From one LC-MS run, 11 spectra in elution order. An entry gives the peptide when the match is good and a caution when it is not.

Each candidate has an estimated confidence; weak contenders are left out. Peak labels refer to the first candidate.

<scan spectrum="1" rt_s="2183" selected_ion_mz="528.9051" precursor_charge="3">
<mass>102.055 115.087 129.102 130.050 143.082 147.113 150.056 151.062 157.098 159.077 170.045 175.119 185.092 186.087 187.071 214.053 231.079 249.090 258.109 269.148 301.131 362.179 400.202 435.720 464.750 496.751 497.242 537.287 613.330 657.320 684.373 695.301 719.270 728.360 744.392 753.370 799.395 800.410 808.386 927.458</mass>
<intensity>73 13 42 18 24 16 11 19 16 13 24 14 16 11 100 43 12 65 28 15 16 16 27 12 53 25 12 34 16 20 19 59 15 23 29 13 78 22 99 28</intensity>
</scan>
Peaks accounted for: none
First choice: no reliable match

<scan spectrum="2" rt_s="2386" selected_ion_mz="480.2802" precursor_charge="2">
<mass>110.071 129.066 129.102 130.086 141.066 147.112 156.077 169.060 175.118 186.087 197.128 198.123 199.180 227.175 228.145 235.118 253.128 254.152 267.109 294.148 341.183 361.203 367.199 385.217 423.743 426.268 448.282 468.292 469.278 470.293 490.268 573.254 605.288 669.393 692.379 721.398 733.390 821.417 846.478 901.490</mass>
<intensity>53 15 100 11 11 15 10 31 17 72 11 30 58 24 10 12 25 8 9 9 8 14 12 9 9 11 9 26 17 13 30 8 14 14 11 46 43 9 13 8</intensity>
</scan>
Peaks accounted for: 147.112 [y1]; 294.148 [y2]; 490.268 [y4]; 733.390 [y6]; 367.199 [y6^2+]; 846.478 [y7]; 423.743 [y7^2+]; 227.175 [b2]; 470.293 [b4]; 129.102 [y1-H2O]; 130.086 [y1-NH3]; 426.268 [y4-CH4SO]; 669.393 [y6-CH4SO]; 199.180 [a2]; 448.282 [prec-CH4SO^2+]; 341.183 [internal KDP]
First choice: ILKDPVM[Oxidation]K
Confidence: probable, 90%
PTMs: oxidation on M7
Elemental formula: C43H78N10O12S
Monoisotopic mass: 958.5521 Da
Cleavages seen: 5 of 7

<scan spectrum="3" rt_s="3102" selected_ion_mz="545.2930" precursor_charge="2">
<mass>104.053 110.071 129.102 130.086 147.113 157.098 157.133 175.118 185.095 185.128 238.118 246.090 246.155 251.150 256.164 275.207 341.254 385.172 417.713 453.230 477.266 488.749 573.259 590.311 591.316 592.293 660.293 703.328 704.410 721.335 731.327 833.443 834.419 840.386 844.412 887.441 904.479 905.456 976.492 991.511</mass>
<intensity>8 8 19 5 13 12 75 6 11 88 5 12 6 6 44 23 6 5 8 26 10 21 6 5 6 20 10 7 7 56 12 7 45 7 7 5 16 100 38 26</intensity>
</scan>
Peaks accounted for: none
First choice: unassigned

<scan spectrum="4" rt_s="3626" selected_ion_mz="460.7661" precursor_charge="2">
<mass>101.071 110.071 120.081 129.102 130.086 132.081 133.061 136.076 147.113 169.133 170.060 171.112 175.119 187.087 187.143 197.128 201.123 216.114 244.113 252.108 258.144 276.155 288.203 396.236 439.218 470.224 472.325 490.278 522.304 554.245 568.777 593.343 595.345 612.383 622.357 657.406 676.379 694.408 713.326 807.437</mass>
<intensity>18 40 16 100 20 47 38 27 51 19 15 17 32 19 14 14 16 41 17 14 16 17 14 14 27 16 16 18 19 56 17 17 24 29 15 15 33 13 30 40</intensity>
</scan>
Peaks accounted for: 147.113 [y1]; 622.357 [y6]; 807.437 [y8]; 171.112 [b2]; 129.102 [y1-H2O]; 130.086 [y1-NH3]; 522.304 [b6-H2O]; 101.071 [Imm-Q]; 120.081 [Imm-F]
First choice: IGQGAISFK
Confidence: favoured, 75%

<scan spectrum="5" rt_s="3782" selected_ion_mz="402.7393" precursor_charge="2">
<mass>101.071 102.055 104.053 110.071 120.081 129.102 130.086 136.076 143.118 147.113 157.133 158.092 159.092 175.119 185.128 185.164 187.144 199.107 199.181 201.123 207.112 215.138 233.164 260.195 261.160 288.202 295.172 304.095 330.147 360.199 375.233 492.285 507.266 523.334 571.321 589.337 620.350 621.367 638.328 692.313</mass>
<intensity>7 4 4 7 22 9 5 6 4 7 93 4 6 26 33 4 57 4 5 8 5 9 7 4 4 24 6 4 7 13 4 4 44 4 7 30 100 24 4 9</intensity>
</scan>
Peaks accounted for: 175.119 [y1]; 360.199 [y3]; 507.266 [y4]; 620.350 [y5]; 185.128 [b2]; 158.092 [y1-NH3]; 157.133 [a2]; 233.164 [internal LF-CO]; 261.160 [internal LF]; 120.081 [Imm-F]
First choice: AILFNAR
Confidence: favoured, 70%

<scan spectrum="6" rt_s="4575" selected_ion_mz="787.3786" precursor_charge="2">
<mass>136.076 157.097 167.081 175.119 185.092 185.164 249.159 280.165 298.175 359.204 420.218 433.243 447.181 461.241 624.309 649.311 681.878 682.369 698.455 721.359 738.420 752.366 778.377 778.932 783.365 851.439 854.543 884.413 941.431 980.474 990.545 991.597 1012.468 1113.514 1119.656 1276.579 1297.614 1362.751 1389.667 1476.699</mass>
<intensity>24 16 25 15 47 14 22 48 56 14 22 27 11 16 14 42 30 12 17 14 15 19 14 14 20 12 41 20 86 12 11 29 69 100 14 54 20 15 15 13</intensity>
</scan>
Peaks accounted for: 175.119 [y1]; 624.309 [y6]; 752.366 [y7]; 851.439 [y8]; 980.474 [y9]; 1297.614 [y12]; 649.311 [y12^2+]; 249.159 [a2]; 778.377 [prec-H2O^2+]; 136.076 [Imm-Y]
First choice: LYPGYEVQGSGTFR
Confidence: probable, 85%
PTMs: none
Elemental formula: C72H104N18O22
Monoisotopic mass: 1572.7573 Da
Cleavages seen: 6 of 13
Probable second peptide in the scan: VLGGEGAHGVIILSPR/2 at m/z 787.95, with 359.204 [y3]; 698.455 [y6]; 721.359 [b8]; 854.543 [y8]; 991.597 [y9]; 1119.656 [y11]; 1362.751 [y14]

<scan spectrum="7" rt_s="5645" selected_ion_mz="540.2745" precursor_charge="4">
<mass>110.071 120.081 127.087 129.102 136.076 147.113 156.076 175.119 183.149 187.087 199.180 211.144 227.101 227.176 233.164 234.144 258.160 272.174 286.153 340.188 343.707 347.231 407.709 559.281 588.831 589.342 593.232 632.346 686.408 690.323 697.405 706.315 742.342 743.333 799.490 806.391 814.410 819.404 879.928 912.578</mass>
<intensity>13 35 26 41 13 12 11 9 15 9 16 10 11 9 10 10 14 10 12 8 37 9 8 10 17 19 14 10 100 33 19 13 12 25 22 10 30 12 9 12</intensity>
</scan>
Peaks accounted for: none
First choice: unidentified
Some peaks fit a peptide that may have been co-isolated: NPDEHIILPEIISK/3 at m/z 539.97, with 147.113 [y1]; 234.144 [y2]; 347.231 [y3]; 593.232 [b5]; 686.408 [y6]; 706.315 [b6]; 799.490 [y7]; 819.404 [b7]; 912.578 [y8]

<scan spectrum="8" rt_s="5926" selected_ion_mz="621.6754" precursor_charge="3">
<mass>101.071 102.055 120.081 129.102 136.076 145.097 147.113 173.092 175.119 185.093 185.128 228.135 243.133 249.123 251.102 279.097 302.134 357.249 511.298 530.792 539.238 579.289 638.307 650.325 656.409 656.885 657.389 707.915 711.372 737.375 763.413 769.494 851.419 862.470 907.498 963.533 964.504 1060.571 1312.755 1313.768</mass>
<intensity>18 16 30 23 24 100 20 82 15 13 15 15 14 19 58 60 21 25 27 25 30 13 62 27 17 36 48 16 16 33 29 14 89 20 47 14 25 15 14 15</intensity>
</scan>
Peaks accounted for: none
First choice: no peptide assigned
Some peaks fit a peptide that may have been co-isolated: TAEFTPEGFLLNGKPLK/3 at m/z 621.34, with 147.113 [y1]; 173.092 [b2]; 302.134 [b3]; 357.249 [y3]; 656.409 [y6]; 769.494 [y7]; 1312.755 [y12]

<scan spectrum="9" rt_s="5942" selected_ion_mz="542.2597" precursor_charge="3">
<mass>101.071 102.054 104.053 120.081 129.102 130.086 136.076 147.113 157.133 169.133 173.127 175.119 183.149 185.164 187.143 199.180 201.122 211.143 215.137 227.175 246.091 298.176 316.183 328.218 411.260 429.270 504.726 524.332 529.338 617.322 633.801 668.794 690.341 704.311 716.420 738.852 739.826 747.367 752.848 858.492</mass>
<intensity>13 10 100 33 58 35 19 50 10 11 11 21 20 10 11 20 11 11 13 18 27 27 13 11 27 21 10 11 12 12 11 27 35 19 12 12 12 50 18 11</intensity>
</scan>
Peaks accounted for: none
First choice: not identified

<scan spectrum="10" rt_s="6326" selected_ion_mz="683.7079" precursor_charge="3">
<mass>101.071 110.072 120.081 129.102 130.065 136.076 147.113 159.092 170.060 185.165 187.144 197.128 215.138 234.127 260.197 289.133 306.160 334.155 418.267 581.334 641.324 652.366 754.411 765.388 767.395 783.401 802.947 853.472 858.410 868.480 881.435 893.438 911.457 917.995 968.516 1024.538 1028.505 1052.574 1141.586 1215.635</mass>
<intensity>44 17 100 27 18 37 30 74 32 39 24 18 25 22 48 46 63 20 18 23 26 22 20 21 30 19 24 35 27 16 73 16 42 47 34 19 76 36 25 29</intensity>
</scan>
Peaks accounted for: 802.947 [y14^2+]; 853.472 [y15^2+]; 917.995 [y16^2+]; 968.516 [y17^2+]; 215.138 [b2]; 197.128 [b2-H2O]; 187.144 [a2]; 120.081 [Imm-F]; 136.076 [Imm-Y]
First choice: ITETGFEAVYLRPLNGLR
Confidence: uncertain, 60%
Probable second peptide in the scan: GAGPTVQTAQIFNDAYGLTK/3 at m/z 684.68, with 147.113 [y1]; 418.267 [y4]; 652.366 [y6]; 767.395 [y7]; 783.401 [b9]; 881.435 [y8]; 911.457 [b10]; 1024.538 [b11]; 1028.505 [y9]; 1141.586 [y10]

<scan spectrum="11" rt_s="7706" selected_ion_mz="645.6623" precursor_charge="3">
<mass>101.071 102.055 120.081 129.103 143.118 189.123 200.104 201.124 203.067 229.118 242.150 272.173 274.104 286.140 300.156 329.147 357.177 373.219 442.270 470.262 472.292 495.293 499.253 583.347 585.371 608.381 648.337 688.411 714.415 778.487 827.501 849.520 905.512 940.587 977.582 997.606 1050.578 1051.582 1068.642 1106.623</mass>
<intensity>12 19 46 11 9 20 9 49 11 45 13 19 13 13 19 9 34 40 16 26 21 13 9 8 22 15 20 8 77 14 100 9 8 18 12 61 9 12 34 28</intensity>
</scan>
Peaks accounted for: none
First choice: none found

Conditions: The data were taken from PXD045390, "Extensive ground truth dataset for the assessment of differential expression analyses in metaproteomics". Digestion protease: trypsin. The mass spectrometer used was Orbitrap Exploris 480, with HCD as the fragmentation method.